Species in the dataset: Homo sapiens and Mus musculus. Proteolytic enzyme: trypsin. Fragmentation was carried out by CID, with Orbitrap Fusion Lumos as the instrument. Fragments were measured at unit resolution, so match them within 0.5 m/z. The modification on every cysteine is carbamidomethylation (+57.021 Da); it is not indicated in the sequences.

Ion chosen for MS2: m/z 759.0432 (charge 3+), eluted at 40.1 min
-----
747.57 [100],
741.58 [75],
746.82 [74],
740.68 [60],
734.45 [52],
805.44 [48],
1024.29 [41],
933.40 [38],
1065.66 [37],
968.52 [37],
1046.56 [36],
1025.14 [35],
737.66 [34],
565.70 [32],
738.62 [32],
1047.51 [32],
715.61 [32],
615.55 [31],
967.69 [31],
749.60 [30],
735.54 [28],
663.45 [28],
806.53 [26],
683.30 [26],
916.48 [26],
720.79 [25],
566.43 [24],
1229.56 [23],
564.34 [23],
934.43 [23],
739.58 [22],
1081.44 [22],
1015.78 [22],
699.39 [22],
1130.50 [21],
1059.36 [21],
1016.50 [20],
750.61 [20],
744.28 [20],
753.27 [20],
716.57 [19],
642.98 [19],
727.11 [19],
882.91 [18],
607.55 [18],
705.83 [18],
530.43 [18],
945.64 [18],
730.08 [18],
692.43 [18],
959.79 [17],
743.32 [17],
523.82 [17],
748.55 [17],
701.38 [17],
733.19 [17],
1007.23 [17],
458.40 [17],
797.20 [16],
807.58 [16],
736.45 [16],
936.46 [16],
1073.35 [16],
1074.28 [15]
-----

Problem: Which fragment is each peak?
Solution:
523.82 → y9++
530.43 → b10++
564.34 → y4
565.70 → b11++
615.55 → b12++
663.45 → y5
683.30 → b6
734.45 → y6
735.54 → y6 13C
753.27 → p-H2O+++
797.20 → y15++ or b8
805.44 → y7
806.53 → y7 13C
916.48 → y8-NH3 or a9
933.40 → y8
934.43 → y8 13C
936.46 → b18++ or y18-H2O++
945.64 → y18++
1046.56 → y9
1059.36 → b10
1081.44 → y20++
1130.50 → b11
1229.56 → b12

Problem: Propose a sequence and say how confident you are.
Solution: NRDAPEGGFDAVLQAAVCKEK
Estimated confidence: 99%

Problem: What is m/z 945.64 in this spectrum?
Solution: The annotation at m/z 945.64 is y18++, which stands for the last 18 residues (APEGGFDAVLQAAVCKEK), charge 2+.

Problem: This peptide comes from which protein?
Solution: Integrin beta-5 (ITGB5, P18084, Homo sapiens), residues 242 to 262 (not unique: other genes encoding it, 1).

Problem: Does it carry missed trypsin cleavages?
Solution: The number of missed sites is 2: after R2 and K19.

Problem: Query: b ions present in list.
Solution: b6, b10, b11 and b12.